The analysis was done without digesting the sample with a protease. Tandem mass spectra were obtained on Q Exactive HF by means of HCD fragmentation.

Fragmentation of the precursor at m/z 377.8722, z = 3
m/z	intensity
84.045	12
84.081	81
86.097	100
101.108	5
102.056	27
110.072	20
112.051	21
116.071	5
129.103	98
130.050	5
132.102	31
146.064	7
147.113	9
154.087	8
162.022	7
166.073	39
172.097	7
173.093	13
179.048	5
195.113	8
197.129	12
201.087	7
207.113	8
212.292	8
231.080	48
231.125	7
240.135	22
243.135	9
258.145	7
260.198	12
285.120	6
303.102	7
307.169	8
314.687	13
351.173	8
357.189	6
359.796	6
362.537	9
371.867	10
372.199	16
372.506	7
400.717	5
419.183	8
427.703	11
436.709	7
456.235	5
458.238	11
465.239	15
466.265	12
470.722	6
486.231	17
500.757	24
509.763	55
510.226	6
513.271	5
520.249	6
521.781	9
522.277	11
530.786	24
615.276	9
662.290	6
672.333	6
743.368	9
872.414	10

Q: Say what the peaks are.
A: 132.102 y1 +L; 260.198 y2 +K; 466.265 y7(2+); 530.786 y8(2+) +E; 201.087 b2 +AE; 357.189 b3 +R; 486.231 b4 +E; 615.276 b5 +E; 743.368 b6 +K; 872.414 b7 +E; 436.709 b7(2+); 500.757 b8(2+) +K; 314.687 y5-18(2+); 521.781 y8-18(2+); 522.277 y8-17(2+); 427.703 b7-18(2+); 173.093 a2; 458.238 a4; 371.867 prec-18(3+); 372.199 prec-17(3+); 84.045 E-18 immonium; 84.081 K-17 immonium; 86.097 L/I immonium; 101.108 K immonium; 102.056 E immonium

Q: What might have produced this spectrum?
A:
- AEREEKEKL [99%]

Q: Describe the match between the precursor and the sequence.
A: That is an error of +1.4 ppm, since the calculated m/z is 377.8717.

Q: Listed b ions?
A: b2, b3, b4, b5, b6, b7 and b8.

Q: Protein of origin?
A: Chromatin assembly factor 1 subunit A (CHAF1A, Q13111), residues 352 to 360.